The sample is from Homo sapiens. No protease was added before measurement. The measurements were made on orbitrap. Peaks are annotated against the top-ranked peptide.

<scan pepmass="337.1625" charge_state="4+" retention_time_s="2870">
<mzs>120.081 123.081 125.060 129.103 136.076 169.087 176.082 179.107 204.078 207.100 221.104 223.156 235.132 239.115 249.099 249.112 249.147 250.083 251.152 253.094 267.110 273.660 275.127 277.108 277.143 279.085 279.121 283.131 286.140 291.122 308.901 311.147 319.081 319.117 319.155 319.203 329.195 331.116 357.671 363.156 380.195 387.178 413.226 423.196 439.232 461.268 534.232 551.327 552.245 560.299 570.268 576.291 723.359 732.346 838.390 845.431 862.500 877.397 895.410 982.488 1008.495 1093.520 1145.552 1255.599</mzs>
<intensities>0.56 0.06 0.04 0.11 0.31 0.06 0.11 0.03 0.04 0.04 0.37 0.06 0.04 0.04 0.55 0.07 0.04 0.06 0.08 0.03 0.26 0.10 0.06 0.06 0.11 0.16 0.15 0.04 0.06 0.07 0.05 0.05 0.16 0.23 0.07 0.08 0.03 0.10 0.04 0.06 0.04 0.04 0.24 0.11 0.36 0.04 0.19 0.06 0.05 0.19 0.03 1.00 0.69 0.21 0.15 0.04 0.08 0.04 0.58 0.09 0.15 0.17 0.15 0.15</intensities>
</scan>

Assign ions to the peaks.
{"y2": 283.131, "y3": 439.232, "y4": 576.291, "y5": 723.359, "y6": 838.390, "y7": 895.410, "y8": 1008.495, "y9": 1145.552, "y7-H2O": 877.397, "HL-CO internal": 223.156, "EH-CO internal": 239.115, "EH-H2O internal": 249.099, "HL internal": 251.152, "EH internal": 267.110, "LGD internal": 286.140, "EHL internal": 380.195, "imm F": 120.081, "imm Y": 136.076}

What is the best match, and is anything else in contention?
AEHLGDFHRTY - confident, 99%